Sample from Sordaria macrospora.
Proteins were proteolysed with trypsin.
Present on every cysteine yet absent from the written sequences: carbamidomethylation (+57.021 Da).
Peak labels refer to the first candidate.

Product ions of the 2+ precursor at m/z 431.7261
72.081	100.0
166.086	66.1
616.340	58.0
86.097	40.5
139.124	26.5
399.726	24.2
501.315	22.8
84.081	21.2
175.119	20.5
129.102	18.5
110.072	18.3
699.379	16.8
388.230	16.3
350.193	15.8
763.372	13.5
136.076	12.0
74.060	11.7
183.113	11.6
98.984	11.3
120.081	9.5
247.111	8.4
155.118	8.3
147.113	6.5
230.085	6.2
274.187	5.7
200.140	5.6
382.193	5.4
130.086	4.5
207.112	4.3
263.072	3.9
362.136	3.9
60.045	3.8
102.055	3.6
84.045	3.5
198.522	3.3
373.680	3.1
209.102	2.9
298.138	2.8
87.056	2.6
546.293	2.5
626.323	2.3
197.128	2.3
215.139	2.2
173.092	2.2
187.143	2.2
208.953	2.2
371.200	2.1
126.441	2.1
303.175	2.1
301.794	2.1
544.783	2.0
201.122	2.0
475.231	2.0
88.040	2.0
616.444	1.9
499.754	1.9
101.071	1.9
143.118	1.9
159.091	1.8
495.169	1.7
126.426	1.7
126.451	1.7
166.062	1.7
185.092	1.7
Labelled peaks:
Imm-V	72.081
Imm-L/I	86.097
Imm-N	87.056
Imm-D	88.040
y1	175.119
b2-CH4SO	183.113
b2	247.111
internal M[Oxidation]D	263.072
y2	274.187
b3-CH4SO	298.138
y6-CH4SO^2+	350.193
b3	362.136
y3-NH3	371.200
y6-NH3^2+	373.680
y6^2+	382.193
y3	388.230
precursor-CH4SO^2+	399.726
y4	501.315
y5	616.340
y6-CH4SO	699.379
y6	763.372
Match: VM[Oxidation]DLNVR
Certainty: confident
Modifications: oxidation on M2 | Chemical formula: C35H63N11O12S | Calculated monoisotopic mass: 861.4378 Da | Matched intensity: 56% | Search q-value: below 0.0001 | Organism: Sordaria macrospora | Neutral mass: 861.438 Da